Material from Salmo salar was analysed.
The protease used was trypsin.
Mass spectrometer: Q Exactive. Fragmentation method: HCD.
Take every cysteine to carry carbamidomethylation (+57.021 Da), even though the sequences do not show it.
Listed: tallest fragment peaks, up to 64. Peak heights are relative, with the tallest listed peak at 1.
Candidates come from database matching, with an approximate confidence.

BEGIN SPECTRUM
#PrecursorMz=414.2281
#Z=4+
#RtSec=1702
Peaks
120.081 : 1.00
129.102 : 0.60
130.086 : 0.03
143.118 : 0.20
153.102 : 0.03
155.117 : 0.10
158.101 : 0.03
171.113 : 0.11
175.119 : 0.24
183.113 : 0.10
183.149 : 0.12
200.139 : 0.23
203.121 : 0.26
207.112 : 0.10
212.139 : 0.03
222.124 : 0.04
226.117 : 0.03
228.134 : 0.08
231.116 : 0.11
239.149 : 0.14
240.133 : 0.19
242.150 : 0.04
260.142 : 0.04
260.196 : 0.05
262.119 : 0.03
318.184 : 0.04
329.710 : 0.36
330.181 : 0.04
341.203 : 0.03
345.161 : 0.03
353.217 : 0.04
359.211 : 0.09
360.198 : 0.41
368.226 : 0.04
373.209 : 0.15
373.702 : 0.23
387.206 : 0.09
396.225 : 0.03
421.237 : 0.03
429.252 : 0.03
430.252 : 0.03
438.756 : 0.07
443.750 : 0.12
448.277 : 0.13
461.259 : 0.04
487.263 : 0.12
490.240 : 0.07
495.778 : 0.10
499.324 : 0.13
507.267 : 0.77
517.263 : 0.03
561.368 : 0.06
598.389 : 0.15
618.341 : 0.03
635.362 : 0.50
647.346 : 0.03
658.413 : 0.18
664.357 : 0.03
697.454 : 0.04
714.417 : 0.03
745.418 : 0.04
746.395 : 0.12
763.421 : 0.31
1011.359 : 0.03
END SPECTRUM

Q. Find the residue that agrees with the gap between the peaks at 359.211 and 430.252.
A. The match is alanine (A): gap 71.041, residue mass 71.037.

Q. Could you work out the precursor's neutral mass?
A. Result 1652.883 Da; calc: (m/z − 1.00728) × 4.

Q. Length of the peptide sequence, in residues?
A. It has 14 residues.

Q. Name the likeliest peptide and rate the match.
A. MKVASFNIQKFGQR (0.99)

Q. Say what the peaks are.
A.
m/z 175.119: y1
m/z 360.198: y3
m/z 507.267: y4
m/z 635.362: y5
m/z 318.184: y5^2
m/z 763.421: y6
m/z 438.756: y7^2
m/z 495.778: y8^2
m/z 260.142: b2
m/z 359.211: b3
m/z 430.252: b4
m/z 490.240: y4-17
m/z 618.341: y5-17
m/z 746.395: y6-17
m/z 373.702: y6-17^2
m/z 487.263: y8-17^2
m/z 341.203: b3-18
m/z 207.112: b4-17^2
m/z 143.118: internal-VA-28
m/z 171.113: internal-VA
m/z 200.139: internal-NI-28
m/z 228.134: internal-NI
m/z 242.150: internal-IQ
m/z 262.119: internal-FN
m/z 120.081: immonium F

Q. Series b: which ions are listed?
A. b2, b3 and b4.

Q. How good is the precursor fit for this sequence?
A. Taking 414.2278 as the calculated m/z, the error equals +0.7 ppm.